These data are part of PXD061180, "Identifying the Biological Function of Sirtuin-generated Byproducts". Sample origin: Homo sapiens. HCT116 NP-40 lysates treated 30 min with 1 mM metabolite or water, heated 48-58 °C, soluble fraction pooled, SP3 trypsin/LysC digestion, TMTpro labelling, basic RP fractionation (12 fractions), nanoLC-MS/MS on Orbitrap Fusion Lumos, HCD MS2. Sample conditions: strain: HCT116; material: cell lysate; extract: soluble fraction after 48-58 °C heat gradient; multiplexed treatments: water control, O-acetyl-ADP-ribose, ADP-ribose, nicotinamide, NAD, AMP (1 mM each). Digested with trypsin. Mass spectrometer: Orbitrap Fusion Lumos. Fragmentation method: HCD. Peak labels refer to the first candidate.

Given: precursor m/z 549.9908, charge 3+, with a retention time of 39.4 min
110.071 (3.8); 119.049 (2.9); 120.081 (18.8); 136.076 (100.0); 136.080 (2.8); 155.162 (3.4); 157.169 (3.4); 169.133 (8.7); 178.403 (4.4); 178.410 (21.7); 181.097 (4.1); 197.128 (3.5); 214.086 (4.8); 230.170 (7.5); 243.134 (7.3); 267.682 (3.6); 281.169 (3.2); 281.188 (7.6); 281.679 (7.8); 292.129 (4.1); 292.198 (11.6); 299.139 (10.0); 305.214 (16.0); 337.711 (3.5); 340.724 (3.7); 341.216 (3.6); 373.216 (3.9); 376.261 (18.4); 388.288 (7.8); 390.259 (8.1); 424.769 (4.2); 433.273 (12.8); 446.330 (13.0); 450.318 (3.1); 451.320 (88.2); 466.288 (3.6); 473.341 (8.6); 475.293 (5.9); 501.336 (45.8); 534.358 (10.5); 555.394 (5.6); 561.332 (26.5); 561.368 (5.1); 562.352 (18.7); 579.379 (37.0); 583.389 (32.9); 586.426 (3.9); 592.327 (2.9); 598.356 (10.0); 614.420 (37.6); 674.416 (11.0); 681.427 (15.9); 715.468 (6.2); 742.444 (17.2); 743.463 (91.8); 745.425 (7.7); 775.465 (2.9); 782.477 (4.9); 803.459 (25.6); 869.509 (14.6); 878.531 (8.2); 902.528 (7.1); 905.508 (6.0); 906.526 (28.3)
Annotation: 451.32 y_1; 579.38 y_2; 742.44 y_3; 905.51 y_4; 501.34 b_2; 614.42 b_3; 743.46 b_4; 906.53 b_5; 561.37 y_2-H2O; 562.35 y_2-NH3; 281.68 y_2-NH3++; 473.34 a_2; 586.43 a_3; 715.47 a_4; 878.53 a_5; 243.13 internal LE; 292.13 internal YQ; 136.08 imm. Y; 305.21 whole tag
Rank 1: (+304.21)-PVLEYYQK(+304.21) [very strong, 99%]
PTMs: a TMTpro tag on the N-terminus and a TMTpro tag on K8
Theoretical neutral mass: 1646.9529 Da
Precursor mass error: -1.4 ppm
Matched intensity: 58%
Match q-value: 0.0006
From protein: GTP:AMP phosphotransferase AK3, mitochondrial (AK3, Q9UIJ7)
Taxon: Homo sapiens
Precursor neutral mass: 1646.951 Da
Order not shown by the fragments: P1-V2